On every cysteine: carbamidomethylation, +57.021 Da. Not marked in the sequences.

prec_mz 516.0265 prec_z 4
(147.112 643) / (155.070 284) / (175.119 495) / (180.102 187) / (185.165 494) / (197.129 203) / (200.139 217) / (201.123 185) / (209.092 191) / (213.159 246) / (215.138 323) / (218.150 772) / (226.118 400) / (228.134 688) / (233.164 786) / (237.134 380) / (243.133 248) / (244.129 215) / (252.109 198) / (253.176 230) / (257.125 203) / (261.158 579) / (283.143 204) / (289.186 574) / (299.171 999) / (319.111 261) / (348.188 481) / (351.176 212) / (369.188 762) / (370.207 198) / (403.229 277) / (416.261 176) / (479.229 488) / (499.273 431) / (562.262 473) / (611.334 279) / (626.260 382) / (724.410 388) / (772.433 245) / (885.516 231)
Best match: FLVHNIKELEVLM(ox)MSNK (confidence 85%) or something else (confidence 15%)
Elemental formula: C92H153N23O26S2
Theoretical neutral mass: 2060.0799 Da
Precursor error: -1.4 ppm
Backbone bonds with an ion: 7 of 16
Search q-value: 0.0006
Residues the ladder does not order: F1-L2, V3-N5, K7-L12, S15-N16
Marked peaks: 147.112 y1+, 348.188 y3+, 479.229 y4+, 626.260 y5+, 261.158 b2+, 611.334 b5+, 724.410 b6+, 244.129 y2-NH3+, 562.262 y5-CH4SO+, 233.164 a2+, 351.176 VHN internal

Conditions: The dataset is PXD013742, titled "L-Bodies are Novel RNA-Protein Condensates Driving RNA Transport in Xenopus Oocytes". The biological material was derived from Xenopus laevis. Experimental condition: material: oocyte lysate, cross-linked, size-exclusion void-volume fractions; time: stage II oocyte. Protease used: trypsin. Analysis was carried out on Q Exactive.